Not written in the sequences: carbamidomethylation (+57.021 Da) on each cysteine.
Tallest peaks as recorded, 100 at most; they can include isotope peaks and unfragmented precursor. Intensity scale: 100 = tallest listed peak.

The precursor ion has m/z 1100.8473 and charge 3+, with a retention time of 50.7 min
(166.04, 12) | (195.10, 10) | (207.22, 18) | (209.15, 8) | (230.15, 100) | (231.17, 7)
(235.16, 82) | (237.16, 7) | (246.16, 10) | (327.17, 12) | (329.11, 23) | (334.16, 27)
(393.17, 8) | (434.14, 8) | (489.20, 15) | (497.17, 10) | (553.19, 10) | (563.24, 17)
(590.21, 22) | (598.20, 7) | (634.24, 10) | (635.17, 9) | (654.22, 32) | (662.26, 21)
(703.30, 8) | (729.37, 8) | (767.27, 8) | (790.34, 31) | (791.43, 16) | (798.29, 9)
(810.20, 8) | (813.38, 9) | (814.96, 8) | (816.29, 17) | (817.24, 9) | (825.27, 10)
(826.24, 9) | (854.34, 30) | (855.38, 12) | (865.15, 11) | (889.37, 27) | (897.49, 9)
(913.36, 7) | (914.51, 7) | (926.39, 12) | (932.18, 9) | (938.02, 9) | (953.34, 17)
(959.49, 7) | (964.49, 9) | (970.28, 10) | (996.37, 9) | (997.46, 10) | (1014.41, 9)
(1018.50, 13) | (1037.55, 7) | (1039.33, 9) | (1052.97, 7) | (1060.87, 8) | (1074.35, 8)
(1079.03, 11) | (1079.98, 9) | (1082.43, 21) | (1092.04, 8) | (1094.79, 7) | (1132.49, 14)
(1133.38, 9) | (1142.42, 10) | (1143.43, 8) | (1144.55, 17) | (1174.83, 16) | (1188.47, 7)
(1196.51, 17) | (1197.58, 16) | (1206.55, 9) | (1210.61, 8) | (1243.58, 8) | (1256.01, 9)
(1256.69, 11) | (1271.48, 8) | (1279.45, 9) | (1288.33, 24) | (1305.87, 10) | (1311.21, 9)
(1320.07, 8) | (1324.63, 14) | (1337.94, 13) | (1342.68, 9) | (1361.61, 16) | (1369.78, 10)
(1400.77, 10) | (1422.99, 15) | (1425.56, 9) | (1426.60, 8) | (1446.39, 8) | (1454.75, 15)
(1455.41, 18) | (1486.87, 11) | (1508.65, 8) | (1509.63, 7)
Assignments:
- 246.16: y2 +VK
- 393.17: y3 +M(ox)
- 553.19: y4 +C
- 654.22: y5 +T
- 767.27: y6 +I
- 854.34: y7 +S
- 953.34: y8 +V
- 1082.43: y9 +E
- 1196.51: y10 +N
- 1425.56: y12 +TQ
- 1079.03: y18++
- 1188.47: y20++ +MS
- 1320.07: y22++ +YT
- 1369.78: y23++ +V
- 913.36: y23+++
- 1486.87: y25++ +PH
- 230.15: b2 +TQ
- 329.11: b3 +V
- 563.24: b5 +PH
- 662.26: b6 +V
- 825.27: b7 +Y
- 926.39: b8 +T
- 1144.55: b10 +MS
- 1342.68: b12 +PT
- 865.15: b15++ +KEE
- 1052.97: b18++ +M(ox)TQ
- 1454.75: b25++
- 1094.79: prec-H2O+++
- 855.38: y7 iso1
- 1426.60: y12 iso1
Best hit: TQVPHVYTMSPTKEEM(ox)TQNEVSITCM(ox)VK, high
Modifications: oxidation on M16 and oxidation on M26 | Theoretical neutral mass: 3299.5182 Da | Error: +0.6 ppm | Bonds covered: 19 of 27 | Order not shown by the fragments: T1-Q2, P4-H5, M9-S10, P11-T12, K13-E15, T17-Q18, V27-K28

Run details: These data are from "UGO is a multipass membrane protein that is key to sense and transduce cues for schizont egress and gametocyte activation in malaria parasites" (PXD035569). Material from Plasmodium berghei ANKA was analysed. The sample: strain: ANKA; material: purified gametocytes; extract: co-immunoprecipitation, on-bead trypsin digest. The proteins underwent trypsin digestion. Data were collected on Orbitrap Fusion Lumos. Fragments were measured at unit resolution, so match them within 0.5 m/z.